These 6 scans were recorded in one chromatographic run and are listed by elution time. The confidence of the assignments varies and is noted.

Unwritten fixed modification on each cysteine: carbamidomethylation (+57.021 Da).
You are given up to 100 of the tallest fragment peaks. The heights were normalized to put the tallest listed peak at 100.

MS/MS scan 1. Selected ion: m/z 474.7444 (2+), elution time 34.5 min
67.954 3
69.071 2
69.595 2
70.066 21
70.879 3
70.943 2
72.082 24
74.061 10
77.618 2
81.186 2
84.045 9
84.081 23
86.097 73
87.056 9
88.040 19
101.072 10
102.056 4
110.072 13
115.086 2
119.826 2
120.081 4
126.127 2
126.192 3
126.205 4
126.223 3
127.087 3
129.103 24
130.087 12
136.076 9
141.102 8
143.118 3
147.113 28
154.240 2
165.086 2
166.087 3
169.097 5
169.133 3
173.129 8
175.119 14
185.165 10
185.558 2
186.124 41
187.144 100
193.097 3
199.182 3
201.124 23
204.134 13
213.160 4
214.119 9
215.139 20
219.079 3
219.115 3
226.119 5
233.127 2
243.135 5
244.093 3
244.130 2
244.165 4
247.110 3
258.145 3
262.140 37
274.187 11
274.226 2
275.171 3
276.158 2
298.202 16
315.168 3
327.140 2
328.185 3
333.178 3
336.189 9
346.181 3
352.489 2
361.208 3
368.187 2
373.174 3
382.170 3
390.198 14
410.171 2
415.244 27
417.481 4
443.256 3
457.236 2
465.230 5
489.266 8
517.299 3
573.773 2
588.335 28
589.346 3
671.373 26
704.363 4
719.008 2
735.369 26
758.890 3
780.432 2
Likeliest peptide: NVM(ox)AAIEGK
How sure: almost certain, 99%
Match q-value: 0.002
Neutral mass: 947.474 Da
Ions assigned:
- imm. V, 72.08
- imm. E-H2O, 84.05
- imm. K-NH3, 84.08
- imm. L/I, 86.10
- a1+, 87.06
- imm. E, 102.06
- y1-H2O+, 129.10
- y1-NH3+, 130.09
- y1+, 147.11
- a2+, 186.12
- y2+, 204.13
- b2+, 214.12
- y3-H2O+, 315.17
- y3+, 333.18
- y7-CH4SO++, 336.19
- y7++, 368.19
- y5+, 517.30
- y6+, 588.34
- y7-CH4SO+, 671.37
- y7+, 735.37

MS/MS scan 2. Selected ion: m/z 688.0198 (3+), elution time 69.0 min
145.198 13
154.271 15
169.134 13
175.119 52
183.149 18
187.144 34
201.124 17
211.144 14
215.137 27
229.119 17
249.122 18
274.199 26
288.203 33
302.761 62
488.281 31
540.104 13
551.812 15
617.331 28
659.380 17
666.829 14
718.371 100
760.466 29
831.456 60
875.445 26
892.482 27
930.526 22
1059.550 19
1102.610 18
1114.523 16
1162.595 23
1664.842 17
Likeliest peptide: QMLQCLGATEVLTEAEIR
How sure: highly likely, 90%
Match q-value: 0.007
Neutral mass: 2061.038 Da
Ions assigned:
- y1+, 175.12
- int(LT-CO), 187.14
- int(EV-CO), 201.12
- int(LT), 215.14
- int(EV), 229.12
- y2+, 288.20
- y4+, 488.28
- y5+, 617.33
- y6+, 718.37
- y7+, 831.46
- y8+, 930.53

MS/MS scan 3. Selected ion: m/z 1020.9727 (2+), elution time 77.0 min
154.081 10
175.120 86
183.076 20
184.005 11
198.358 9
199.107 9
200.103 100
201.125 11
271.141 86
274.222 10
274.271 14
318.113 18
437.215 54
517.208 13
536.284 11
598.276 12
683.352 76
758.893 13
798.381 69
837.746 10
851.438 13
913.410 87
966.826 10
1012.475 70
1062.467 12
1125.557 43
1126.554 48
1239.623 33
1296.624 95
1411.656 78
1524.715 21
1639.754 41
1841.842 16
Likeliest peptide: AQAMDLDGNLVDDFVFDR
How sure: almost certain, 99%
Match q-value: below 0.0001
Neutral mass: 2039.931 Da
Ions assigned:
- y1+, 175.12
- b2-NH3+, 183.08
- b2+, 200.10
- b3+, 271.14
- int(AMD), 318.11
- y3+, 437.22
- b5+, 517.21
- y4+, 536.28
- y5+, 683.35
- y6+, 798.38
- y7+, 913.41
- y8+, 1012.48
- y9+, 1125.56
- y9+ isotope, 1126.55
- y11+, 1296.62
- y12+, 1411.66
- y14+, 1639.75
- y16+, 1841.84

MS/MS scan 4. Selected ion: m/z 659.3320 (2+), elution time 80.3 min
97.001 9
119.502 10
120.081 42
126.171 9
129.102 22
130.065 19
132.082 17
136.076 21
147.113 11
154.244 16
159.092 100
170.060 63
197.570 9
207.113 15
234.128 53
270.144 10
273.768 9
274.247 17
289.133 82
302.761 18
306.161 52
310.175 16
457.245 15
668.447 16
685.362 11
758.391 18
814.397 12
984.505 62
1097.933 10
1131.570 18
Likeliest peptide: WFGLEDLFYK
How sure: almost certain, 99%
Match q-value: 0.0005
Neutral mass: 1316.649 Da
Ions assigned:
- imm. F, 120.08
- y1-H2O+, 129.10
- imm. Y, 136.08
- y1+, 147.11
- imm. W, 159.09
- a2+, 306.16
- y2+, 310.18
- y3+, 457.25
- y5+, 685.36
- y6+, 814.40
- y8+, 984.51
- y9+, 1131.57

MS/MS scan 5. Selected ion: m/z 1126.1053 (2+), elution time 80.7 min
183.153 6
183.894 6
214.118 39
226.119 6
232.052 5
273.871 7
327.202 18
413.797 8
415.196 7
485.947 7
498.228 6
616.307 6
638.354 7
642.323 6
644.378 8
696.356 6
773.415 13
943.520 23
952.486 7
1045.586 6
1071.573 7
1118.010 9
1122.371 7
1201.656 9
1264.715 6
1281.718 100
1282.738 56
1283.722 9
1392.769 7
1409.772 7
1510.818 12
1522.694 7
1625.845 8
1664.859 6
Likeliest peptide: VNIWDLTQPLQAVENAQLAK
How sure: highly likely, 90%
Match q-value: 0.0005
Neutral mass: 2250.196 Da
Ions assigned:
- b2+, 214.12
- int(QP), 226.12
- b3+, 327.20
- int(IWD), 415.20
- int(PLQAVE), 638.35
- y6+, 644.38
- y7+, 773.42
- y9+, 943.52
- b8-H2O+, 952.49
- y10+, 1071.57
- y12+, 1281.72
- y13+, 1409.77
- y14+, 1510.82

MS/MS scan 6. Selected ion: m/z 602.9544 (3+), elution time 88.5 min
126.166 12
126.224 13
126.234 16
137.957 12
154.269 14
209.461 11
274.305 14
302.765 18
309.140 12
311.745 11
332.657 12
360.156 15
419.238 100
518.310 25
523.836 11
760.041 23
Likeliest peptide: DPFWWDVDDLVPFR
How sure: about even, 60%
Neutral mass: 1805.841 Da
Ions assigned:
- b3+, 360.16
- y3+, 419.24
- y4+, 518.31

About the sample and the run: Taxonomy: Drosophila melanogaster. Conditions of this sample: material: flight muscle. Digest: trypsin. The mass spectrometer used was Q Exactive HF, with HCD as the fragmentation method.